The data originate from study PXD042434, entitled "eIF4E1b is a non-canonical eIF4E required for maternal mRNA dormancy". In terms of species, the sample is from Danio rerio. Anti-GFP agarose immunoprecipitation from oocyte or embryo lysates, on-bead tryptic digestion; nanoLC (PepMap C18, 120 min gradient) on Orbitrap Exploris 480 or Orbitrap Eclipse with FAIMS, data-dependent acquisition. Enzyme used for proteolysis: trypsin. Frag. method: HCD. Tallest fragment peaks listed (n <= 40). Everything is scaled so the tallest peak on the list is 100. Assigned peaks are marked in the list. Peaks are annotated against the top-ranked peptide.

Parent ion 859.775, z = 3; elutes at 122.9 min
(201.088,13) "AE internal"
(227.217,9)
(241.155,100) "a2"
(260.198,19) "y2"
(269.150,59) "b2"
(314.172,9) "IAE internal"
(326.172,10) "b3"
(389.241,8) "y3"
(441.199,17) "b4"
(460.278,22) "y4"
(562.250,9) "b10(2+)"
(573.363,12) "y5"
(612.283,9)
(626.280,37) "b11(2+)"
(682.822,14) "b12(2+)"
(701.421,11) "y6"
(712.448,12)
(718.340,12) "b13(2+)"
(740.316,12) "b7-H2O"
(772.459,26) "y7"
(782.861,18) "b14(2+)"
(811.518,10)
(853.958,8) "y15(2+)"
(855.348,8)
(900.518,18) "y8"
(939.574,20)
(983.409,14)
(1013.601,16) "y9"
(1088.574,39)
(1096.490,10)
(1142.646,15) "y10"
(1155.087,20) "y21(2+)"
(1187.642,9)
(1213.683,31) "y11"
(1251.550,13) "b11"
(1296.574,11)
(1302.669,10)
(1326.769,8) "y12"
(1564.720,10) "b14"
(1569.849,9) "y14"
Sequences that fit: {"(+26)-LEGDSTELHDQIAELQAQIAELK": 0.75}